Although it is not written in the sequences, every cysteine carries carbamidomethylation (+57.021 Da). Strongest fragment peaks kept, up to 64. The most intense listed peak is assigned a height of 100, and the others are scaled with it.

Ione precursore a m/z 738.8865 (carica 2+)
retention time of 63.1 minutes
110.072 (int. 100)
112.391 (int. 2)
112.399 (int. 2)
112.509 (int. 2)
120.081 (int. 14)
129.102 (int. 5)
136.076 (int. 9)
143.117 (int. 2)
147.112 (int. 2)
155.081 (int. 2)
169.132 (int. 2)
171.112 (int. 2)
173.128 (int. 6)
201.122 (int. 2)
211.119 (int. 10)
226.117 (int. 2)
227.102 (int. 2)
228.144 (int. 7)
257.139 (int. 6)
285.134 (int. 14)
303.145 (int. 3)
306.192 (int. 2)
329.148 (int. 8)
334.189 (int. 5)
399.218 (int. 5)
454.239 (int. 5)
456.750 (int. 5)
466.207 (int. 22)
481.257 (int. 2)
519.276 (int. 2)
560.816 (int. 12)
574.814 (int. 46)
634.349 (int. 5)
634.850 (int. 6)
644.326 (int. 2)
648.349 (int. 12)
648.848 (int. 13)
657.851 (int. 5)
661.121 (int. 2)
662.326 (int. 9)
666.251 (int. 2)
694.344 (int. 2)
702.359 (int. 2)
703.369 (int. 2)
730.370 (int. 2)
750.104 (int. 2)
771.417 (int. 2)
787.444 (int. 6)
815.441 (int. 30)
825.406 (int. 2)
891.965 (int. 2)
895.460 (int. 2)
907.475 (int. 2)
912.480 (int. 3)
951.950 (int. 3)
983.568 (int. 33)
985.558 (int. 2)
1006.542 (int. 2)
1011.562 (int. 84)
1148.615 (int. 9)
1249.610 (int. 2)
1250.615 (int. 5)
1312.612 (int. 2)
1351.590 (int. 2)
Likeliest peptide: ARPEFTLPVHFY
Confidence: very high
Could also be: -
Modifications: none
Elemental formula: C72H101N17O17
Monoisotopic mass: 1475.7561 Da
Share of listed intensity explained: 83%
Backbone bonds with an ion: 9 of 11
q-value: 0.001
Cleavage: one end was not made by the enzyme
Assignments:
110.072 (int. 100) imm(H)
112.391 (int. 2) none
112.399 (int. 2) none
112.509 (int. 2) none
120.081 (int. 14) imm(F)
129.102 (int. 5) none
136.076 (int. 9) imm(Y)
143.117 (int. 2) none
147.112 (int. 2) none
155.081 (int. 2) none
169.132 (int. 2) none
171.112 (int. 2) none
173.128 (int. 6) none
201.122 (int. 2) none
211.119 (int. 10) b2-NH3+
226.117 (int. 2) none
227.102 (int. 2) int PE
228.144 (int. 7) b2+
257.139 (int. 6) int HF-CO
285.134 (int. 14) int HF
303.145 (int. 3) none
306.192 (int. 2) none
329.148 (int. 8) y2+
334.189 (int. 5) int PVH
399.218 (int. 5) b7-H2O++
454.239 (int. 5) b4+
456.750 (int. 5) b8++
466.207 (int. 22) y3+
481.257 (int. 2) int PVHF
519.276 (int. 2) none
560.816 (int. 12) none
574.814 (int. 46) b10++
634.349 (int. 5) none
634.850 (int. 6) none
644.326 (int. 2) none
648.349 (int. 12) b11++
648.848 (int. 13) b11++ isotope
657.851 (int. 5) none
661.121 (int. 2) none
662.326 (int. 9) y5+
666.251 (int. 2) none
694.344 (int. 2) none
702.359 (int. 2) b6+
703.369 (int. 2) y11++
730.370 (int. 2) precursor-NH3++
750.104 (int. 2) none
771.417 (int. 2) none
787.444 (int. 6) a7+
815.441 (int. 30) b7+
825.406 (int. 2) none
891.965 (int. 2) none
895.460 (int. 2) b8-NH3+
907.475 (int. 2) none
912.480 (int. 3) b8+
951.950 (int. 3) none
983.568 (int. 33) a9+
985.558 (int. 2) none
1006.542 (int. 2) none
1011.562 (int. 84) b9+
1148.615 (int. 9) b10+
1249.610 (int. 2) y10+
1250.615 (int. 5) none
1312.612 (int. 2) none
1351.590 (int. 2) none

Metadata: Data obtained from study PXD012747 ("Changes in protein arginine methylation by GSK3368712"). The sample derives from Homo sapiens. Protease for the digest: trypsin. The peptide ions were fragmented by HCD.